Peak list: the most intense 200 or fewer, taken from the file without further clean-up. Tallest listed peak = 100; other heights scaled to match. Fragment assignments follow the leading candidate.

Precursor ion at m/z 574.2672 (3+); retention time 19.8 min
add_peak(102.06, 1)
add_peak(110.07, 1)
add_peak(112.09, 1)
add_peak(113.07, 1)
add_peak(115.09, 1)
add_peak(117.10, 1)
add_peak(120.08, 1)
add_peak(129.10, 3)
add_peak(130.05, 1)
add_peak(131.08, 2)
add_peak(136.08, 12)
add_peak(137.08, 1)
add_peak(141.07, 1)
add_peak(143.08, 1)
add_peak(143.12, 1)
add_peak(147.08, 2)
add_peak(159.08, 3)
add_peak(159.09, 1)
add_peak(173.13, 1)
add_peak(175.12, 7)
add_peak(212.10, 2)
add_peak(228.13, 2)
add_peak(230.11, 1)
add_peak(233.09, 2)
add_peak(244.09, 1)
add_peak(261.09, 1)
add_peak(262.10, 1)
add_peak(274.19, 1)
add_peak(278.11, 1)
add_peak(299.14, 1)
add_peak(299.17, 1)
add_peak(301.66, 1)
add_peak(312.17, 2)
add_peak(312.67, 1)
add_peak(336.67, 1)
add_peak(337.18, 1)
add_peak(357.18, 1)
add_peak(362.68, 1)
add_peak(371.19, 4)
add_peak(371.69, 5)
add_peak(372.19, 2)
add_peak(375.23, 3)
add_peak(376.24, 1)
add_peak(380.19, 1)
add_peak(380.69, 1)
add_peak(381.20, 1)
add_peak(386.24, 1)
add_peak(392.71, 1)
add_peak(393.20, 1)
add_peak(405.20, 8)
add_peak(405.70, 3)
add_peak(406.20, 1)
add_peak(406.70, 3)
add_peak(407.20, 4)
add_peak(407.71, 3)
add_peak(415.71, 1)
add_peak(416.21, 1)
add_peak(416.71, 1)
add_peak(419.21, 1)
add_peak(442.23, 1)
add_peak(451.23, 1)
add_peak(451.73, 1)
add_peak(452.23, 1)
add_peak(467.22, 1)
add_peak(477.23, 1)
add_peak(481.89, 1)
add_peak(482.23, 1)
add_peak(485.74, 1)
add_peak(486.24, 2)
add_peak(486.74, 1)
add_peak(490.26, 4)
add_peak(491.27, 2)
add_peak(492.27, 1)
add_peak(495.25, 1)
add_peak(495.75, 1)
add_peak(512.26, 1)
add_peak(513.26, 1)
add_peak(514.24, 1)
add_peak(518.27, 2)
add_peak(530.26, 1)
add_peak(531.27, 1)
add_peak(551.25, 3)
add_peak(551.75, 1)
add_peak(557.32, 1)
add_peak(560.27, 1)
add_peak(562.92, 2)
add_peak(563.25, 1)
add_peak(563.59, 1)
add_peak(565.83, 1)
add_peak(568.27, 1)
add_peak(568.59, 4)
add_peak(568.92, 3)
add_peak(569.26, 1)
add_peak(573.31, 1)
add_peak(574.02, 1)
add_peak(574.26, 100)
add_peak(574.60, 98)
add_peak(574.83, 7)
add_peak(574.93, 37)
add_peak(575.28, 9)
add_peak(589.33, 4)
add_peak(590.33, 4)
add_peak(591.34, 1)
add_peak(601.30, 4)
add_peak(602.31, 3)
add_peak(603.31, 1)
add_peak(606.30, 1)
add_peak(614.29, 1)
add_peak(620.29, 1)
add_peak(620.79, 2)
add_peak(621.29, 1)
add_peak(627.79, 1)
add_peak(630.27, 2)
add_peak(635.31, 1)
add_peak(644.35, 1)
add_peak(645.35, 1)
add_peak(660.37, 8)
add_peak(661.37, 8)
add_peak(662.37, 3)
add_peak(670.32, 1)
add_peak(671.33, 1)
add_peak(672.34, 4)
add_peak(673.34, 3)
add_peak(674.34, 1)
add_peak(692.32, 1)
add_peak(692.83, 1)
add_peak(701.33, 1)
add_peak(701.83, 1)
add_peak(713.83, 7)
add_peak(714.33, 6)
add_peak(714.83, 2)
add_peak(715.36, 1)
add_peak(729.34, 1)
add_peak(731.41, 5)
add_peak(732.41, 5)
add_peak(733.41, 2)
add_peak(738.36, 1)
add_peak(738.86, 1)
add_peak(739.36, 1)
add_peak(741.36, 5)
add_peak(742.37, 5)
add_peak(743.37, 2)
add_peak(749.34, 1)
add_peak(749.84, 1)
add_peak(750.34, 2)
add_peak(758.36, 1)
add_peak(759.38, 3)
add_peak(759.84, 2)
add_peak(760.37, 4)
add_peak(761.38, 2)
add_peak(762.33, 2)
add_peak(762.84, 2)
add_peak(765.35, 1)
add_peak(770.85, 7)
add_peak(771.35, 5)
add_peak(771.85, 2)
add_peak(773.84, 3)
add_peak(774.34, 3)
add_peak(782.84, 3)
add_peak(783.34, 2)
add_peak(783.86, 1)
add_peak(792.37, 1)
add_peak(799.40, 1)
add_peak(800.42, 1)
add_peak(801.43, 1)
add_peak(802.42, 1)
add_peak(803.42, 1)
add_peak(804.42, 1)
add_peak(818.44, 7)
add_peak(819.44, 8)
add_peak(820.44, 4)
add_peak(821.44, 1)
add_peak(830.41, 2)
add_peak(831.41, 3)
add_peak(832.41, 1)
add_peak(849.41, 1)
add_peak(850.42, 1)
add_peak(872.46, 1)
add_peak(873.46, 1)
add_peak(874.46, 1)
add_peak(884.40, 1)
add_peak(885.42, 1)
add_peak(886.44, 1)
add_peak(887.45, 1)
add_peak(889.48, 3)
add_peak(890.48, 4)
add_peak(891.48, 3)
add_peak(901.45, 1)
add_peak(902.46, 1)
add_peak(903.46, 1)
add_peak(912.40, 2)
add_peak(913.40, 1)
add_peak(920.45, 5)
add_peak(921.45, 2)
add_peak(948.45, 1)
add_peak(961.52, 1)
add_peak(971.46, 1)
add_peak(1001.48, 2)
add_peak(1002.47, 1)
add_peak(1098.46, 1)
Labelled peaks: 102.06 Imm-E | 112.09 Imm-R-NH3 | 136.08 Imm-Y | 137.08 Imm-Y isotope | 159.09 Imm-W | 175.12 y1 | 261.09 b2-NH3 | 278.11 b2 | 312.17 y4²⁺ | 312.67 y4²⁺ isotope | 405.20 y6²⁺ | 405.70 y6²⁺ isotope | 406.20 y6²⁺ 2nd isotope | 467.22 y3 | 551.25 y8²⁺ | 551.75 y8²⁺ isotope | 568.59 prec-NH3³⁺ | 568.92 prec-NH3³⁺ isotope | 569.26 prec-NH3³⁺ 2nd isotope | 606.30 y4-NH3 | 620.29 b4 | 620.79 y9-NH3²⁺ | 621.29 y9-NH3²⁺ isotope | 627.79 b9²⁺ | 713.83 y10-NH3²⁺ | 714.33 y10-NH3²⁺ isotope | 714.83 y10-NH3²⁺ 2nd isotope | 765.35 b5-H2O | 770.85 y11-NH3²⁺ | 771.35 y11-NH3²⁺ isotope | 771.85 y11-NH3²⁺ 2nd isotope | 773.84 b11²⁺ | 774.34 b11²⁺ isotope | 792.37 y6-NH3 | 884.40 a6 | 912.40 b6 | 913.40 b6 isotope | 1098.46 b8
Peptide: YNWRYEGERYER (99%)
Monoisotopic mass: 1719.7754 Da | Bonds covered: 6 of 11 | Source protein: Glycosyl transferase family 8 (Amuc_0753, B2UQ54) | Protein positions: 268-279 | Taxon: Akkermansia muciniphila | Order not fixed by the main ion series: Y1-N2, W3-R4, Y5-E6, G7-E8, Y10-E11
Probably mixed in: ARGASSAASAASAAVDTVR (3+, m/z 573.63): 274.19 y2 | 375.23 y3 | 490.26 y4 | 589.33 y5 | 601.30 b7 | 660.37 y6 | 672.34 b8 | 731.41 y7 | 759.38 b9 | 818.44 y8 | 830.41 b10 | 889.48 y9 | 901.45 b11

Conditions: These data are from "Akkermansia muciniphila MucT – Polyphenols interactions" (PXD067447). Origin (species): Akkermansia muciniphila ATCC BAA-835. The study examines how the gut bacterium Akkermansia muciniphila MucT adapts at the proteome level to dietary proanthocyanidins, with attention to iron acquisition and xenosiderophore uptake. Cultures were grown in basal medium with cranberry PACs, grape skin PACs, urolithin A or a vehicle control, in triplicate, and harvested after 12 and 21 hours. The sample: strain: MucT (ATCC BAA-835); material: cells; medium: basal medium; treatment: vehicle control; time: 12 h. Protease for the digest: trypsin. Tandem mass spectra were obtained on Orbitrap Exploris 480 by means of HCD fragmentation.